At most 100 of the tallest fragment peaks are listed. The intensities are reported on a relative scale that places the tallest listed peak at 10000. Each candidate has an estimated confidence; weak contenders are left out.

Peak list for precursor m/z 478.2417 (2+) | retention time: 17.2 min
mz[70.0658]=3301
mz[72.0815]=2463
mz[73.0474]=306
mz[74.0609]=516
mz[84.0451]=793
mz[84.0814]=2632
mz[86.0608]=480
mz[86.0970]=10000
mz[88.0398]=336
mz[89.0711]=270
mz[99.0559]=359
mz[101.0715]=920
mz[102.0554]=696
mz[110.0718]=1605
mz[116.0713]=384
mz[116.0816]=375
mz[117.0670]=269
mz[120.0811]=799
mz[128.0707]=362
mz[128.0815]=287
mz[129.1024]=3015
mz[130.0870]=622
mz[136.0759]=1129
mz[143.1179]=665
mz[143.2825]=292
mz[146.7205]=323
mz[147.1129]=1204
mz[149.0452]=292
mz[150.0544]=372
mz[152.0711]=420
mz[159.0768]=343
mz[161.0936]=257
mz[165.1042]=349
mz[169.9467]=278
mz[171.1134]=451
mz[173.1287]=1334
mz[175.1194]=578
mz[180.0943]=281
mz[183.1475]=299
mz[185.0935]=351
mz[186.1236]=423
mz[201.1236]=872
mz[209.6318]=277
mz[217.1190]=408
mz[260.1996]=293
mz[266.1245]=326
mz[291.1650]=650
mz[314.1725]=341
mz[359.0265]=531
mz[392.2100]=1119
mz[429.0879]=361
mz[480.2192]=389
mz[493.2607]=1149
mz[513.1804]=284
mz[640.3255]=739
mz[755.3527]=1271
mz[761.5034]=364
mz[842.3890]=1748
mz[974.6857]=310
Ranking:
  LSDFTTGSK, 99%
Elemental formula: C41H66N10O16
Theoretical neutral mass: 954.4658 Da
Explained intensity: 55%
Protein: Thiamine pyrophosphate enzyme, central domain protein (ANACAC_03486, B0MIN1)
Taxon: Anaerostipes caccae
Ions assigned:
74.0609 → immonium T
84.0814 → immonium K-NH3
86.0970 → immonium L/I
88.0398 → immonium D
120.0811 → immonium F
129.1024 → y1-H2O
130.0870 → y1-NH3
147.1129 → y1
159.0768 → internal TG
173.1287 → a2
201.1236 → b2
217.1190 → y2-NH3
291.1650 → y3
392.2100 → y4
493.2607 → y5
640.3255 → y6
755.3527 → y7
842.3890 → y8

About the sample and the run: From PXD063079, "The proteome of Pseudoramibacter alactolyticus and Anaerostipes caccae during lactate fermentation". Species listed for the study: Anaerostipes caccae and Pseudoramibacter alactolyticus. Sample conditions: material: cells; time: mid-exponential phase. Peptides were produced with trypsin as the protease. Run on Q Exactive, fragmented with HCD.